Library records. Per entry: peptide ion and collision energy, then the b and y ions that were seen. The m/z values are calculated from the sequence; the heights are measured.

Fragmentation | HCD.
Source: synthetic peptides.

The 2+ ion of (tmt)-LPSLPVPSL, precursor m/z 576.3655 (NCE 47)
132.102   60 y1
219.134   340 y2
316.187   340 y3
343.254   1000 b1
440.307   80 b2
527.339   600 b3
640.423   530 b4
737.476   40 b5
836.544   10 b6

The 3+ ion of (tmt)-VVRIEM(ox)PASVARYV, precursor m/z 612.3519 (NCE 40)
118.086   60 y1
281.150   250 y2
292.708   430 b3²⁺
329.239   290 b1
349.250   70 b4²⁺
413.771   850 b5²⁺
428.307   240 b2
431.743   110 y8²⁺
437.251   50 y3
487.289   130 b6²⁺
508.288   210 y4
571.334   160 b8²⁺
607.356   310 y5
614.850   250 b9²⁺
664.384   140 b10²⁺
694.388   470 y6
699.902   80 b11²⁺
765.425   340 y7
826.535   60 b5
862.478   1000 y8

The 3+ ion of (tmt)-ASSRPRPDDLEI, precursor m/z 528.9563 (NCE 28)
132.102   550 y1
261.145   100 y2
316.190   700 b4²⁺
374.229   50 y3
442.767   350 b6²⁺
548.807   400 b8²⁺
606.320   650 b9²⁺
662.862   300 b10²⁺
701.335   100 y6
727.383   1000 b11²⁺
954.489   200 y8

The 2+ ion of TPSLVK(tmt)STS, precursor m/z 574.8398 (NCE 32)
199.108   360 b2
207.098   30 y2
286.140   170 b3
399.224   170 b4
428.279   250 b6²⁺
432.274   200 y6²⁺
471.795   100 b7²⁺
498.292   90 b5
522.319   60 b8²⁺
524.316   540 y8²⁺
651.387   1000 y4
750.456   900 y5
855.550   50 b6
863.540   480 y6
942.582   50 b7
950.572   940 y7

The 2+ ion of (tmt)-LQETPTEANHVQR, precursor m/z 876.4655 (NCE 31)
175.119   730 y1
303.178   170 y2
343.254   880 b1
402.246   150 y3
471.313   670 b2
539.305   210 y4
600.355   960 b3
675.846   420 b10²⁺
701.403   660 b4
724.385   540 y6
725.380   280 b11²⁺
789.410   160 b12²⁺
1051.528   1000 y9
1099.583   180 b8
1152.576   570 y10
1213.626   380 b9
1281.618   410 y11
1409.677   750 y12

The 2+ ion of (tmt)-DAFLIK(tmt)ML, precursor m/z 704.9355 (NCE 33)
345.197   540 b1
416.234   290 b2
563.303   320 b3
573.868   1000 b6²⁺
620.400   470 y3
639.388   780 b7²⁺
676.387   560 b4
733.484   300 y4
789.471   370 b5
846.568   200 y5
993.637   240 y6
1064.674   230 y7

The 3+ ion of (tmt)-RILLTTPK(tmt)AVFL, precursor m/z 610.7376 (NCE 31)
132.102   74 y1
279.170   815 y2
306.723   74 b3²⁺
363.265   111 b4²⁺
413.789   185 b5²⁺
452.297   148 y6²⁺
464.313   556 b6²⁺
691.468   222 b8²⁺
726.987   556 b9²⁺
776.521   1000 b10²⁺
806.534   37 y5
826.571   37 b5
850.055   148 b11²⁺
903.586   370 y6
927.619   74 b6
1004.634   37 y7

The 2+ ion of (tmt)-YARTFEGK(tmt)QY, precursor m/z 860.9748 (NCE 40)
182.081   50 y1
393.234   1000 b1
464.271   510 b2
620.372   400 b3
664.862   50 y9²⁺
667.398   100 y3
706.409   340 b8²⁺
721.419   80 b4
724.419   610 y4
770.438   260 b9²⁺
853.462   200 y5
997.530   500 b6
1000.530   210 y6
1054.552   270 b7
1101.578   170 y7
1257.679   70 y8
1328.716   70 y9

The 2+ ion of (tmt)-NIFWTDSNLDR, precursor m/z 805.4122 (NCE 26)
175.119   710 y1
290.146   30 y2
344.213   350 b1
403.230   30 y3
457.297   460 b2
517.273   10 y4
604.305   1000 y5
719.332   80 y6
790.445   220 b4
820.380   170 y7
891.493   100 b5
1006.520   970 b6
1093.552   50 b7
1153.527   440 y9
1207.594   80 b8
1266.611   180 y10
1320.679   50 b9
1435.706   480 b10

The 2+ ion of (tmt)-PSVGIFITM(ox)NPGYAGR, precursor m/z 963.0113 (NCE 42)
175.119   400 y1
232.140   120 y2
303.178   140 y3
327.223   50 b1
414.255   1000 b2
466.241   70 y4
513.323   380 b3
523.262   60 y5
570.345   930 b4
620.315   490 y6
683.429   690 b5
734.358   180 y7
830.497   550 b6
943.581   190 b7
1044.629   80 b8